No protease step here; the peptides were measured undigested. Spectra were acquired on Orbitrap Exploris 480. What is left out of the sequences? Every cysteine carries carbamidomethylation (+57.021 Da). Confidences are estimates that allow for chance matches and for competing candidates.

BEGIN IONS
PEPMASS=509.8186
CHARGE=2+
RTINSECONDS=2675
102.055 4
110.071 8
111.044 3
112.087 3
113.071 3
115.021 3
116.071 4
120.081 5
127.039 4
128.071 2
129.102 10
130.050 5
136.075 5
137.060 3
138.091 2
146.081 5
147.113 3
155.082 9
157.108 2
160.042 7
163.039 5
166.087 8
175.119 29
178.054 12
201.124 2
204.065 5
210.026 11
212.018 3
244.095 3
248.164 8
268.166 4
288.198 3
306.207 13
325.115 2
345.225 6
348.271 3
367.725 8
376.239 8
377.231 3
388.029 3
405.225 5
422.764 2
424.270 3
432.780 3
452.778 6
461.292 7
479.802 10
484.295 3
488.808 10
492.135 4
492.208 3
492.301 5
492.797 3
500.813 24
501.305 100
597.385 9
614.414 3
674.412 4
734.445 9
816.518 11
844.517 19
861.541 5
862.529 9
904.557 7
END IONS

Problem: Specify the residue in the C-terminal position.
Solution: That is arginine (R).

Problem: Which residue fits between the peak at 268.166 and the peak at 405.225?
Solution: Taking the difference yields 137.059, in agreement with histidine (H), residue mass 137.059.

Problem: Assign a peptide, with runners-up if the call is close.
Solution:
- PGLHLRGIR: secure, 99%

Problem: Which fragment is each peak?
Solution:
m/z 501.305: precursor-NH3^2+
m/z 175.119: y1
m/z 500.813: precursor-H2O^2+
m/z 844.517: b8
m/z 816.518: a8
m/z 734.445: y6-NH3
m/z 155.082: b2
m/z 597.385: y5-NH3
m/z 110.071: immonium H
m/z 376.239: y6^2+
m/z 367.725: y6-NH3^2+
m/z 461.292: y8^2+
m/z 904.557: y8-NH3
m/z 452.778: y8-NH3^2+
m/z 345.225: y3
m/z 405.225: b4
m/z 674.412: b6
m/z 268.166: b3
m/z 377.231: a4
m/z 112.087: immonium R-NH3
m/z 424.270: y7-NH3^2+
m/z 432.780: y7^2+
m/z 614.414: y5
m/z 157.108: y1-H2O
m/z 422.764: b8^2+

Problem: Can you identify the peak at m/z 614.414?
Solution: It is y5 at m/z 614.414: the last 5 residues (LRGIR), charge 1+.

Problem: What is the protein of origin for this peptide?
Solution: Tubulointerstitial nephritis antigen-like (TINAGL1, Q9GZM7), residues 33 to 41.